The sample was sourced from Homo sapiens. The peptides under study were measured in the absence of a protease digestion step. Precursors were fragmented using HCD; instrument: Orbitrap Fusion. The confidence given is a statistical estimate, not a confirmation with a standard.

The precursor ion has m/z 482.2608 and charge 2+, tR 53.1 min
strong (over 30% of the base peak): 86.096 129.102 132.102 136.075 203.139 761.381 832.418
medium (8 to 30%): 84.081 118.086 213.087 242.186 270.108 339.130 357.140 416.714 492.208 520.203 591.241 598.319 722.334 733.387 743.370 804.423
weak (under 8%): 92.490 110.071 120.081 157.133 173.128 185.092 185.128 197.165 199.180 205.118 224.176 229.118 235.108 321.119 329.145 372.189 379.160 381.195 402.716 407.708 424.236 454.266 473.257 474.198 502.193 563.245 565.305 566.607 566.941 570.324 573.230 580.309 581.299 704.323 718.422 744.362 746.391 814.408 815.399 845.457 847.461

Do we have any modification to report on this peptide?
The answer is no.

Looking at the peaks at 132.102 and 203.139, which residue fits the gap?
A difference of 71.037 is observed; it matches alanine (A), residue mass 71.037.

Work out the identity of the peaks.
y(1) 132.102, imm(L/I) 86.096, b(8) 832.418, b(7) 761.381, imm(Y) 136.075, y(2) 203.139, b(8)++ 416.714, imm(K-NH3) 84.081, y(7) 722.334, internal PDGS 357.140, internal PDGSYA 591.241, b(6) 598.319, internal PDG 270.108, b(2) 242.186, internal PDGSY 520.203, internal PD 213.087, a(7) 733.387, a(8) 804.423, b(7)-H2O 743.370, b(6)-H2O 580.309, precursor-H2O++ 473.257, b(8)-H2O 814.408, y(7)-H2O 704.323, b(7)++ 381.195, b(7)-NH3 744.362, b(4) 454.266, internal PD-CO 185.092, b(8)-NH3 815.399, b(2)-H2O 224.176, b(7)-H2O++ 372.189, a(6) 570.324, internal GSYA 379.160, b(8)-H2O++ 407.708, internal YA 235.108, y(2)-H2O 185.128

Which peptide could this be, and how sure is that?
KLPDGSYAL
Probability correct: 99%
Next best: -

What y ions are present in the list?
y1, y2 and y7.

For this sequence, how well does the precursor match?
Theoretical m/z = 482.2609, thus error = -0.3 ppm.